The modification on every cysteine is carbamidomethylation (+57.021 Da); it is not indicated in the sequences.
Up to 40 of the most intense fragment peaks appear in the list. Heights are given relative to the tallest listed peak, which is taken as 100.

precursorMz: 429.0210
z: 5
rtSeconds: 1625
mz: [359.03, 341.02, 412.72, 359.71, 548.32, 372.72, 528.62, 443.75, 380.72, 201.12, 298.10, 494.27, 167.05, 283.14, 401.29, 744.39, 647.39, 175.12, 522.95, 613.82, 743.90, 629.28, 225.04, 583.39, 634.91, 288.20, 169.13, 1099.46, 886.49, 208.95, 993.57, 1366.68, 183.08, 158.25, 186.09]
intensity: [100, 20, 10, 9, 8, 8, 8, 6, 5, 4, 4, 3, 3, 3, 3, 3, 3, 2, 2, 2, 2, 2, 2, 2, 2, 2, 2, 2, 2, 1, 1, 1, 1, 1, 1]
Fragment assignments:
| m/z | ion |
|---|---|
| 528.62 | y13+++ |
| 443.75 | y7++ |
| 298.10 | b3-H2O |
| 494.27 | y8++ |
| 743.90 | y12++ |
| 886.49 | y7 |
| 183.08 | b2-H2O |
Ranked matches: {"EADLEPGQKWTGFHRLEK": "60%", "something unlisted": "40%"}
Measured neutral mass: 2140.069 Da

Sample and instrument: The sample was prepared from Mycolicibacterium smegmatis. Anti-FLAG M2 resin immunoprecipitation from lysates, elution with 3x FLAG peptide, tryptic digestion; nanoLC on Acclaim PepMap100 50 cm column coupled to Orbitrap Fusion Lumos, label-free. Sample conditions: material: cells; genotype: wild type (untagged); time: stationary phase (24 h); medium: Middlebrook 7H9 with 0.2% glycerol and 0.05% Tween 80; extract: anti-FLAG immunoprecipitation eluate. Protease: trypsin. Instrument: Orbitrap Fusion Lumos (fragmentation by HCD).